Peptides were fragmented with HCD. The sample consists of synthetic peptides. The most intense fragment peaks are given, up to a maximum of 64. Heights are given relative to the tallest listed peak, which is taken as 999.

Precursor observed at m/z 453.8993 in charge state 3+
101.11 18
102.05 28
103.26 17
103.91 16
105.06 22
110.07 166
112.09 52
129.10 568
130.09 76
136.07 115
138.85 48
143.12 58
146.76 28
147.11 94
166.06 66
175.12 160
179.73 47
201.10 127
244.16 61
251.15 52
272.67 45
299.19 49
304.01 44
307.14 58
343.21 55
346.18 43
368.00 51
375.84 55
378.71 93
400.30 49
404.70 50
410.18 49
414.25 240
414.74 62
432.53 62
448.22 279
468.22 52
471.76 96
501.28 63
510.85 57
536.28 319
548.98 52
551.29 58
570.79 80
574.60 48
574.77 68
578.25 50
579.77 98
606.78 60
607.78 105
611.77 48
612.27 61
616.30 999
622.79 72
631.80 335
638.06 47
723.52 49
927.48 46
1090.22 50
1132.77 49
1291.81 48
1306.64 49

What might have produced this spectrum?
* KC[Carbamidomethyl]EDVARPTQR (near certain)

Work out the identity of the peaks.
175.12 is y1; 501.28 is y4; 414.25 is y7++; 471.76 is y8++; 536.28 is y9++; 616.30 is y10++; 607.78 is y10-NH3++; 101.11 is a1; 448.22 is precursor-NH3+++; 102.05 is immonium E; 112.09 is immonium R-NH3

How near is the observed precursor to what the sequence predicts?
We calculate m/z 453.8981, so the error is +2.6 ppm.

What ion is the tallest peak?
At m/z 616.30 the ion is y10++, which denotes the last 10 residues (CEDVARPTQR), charge 2+.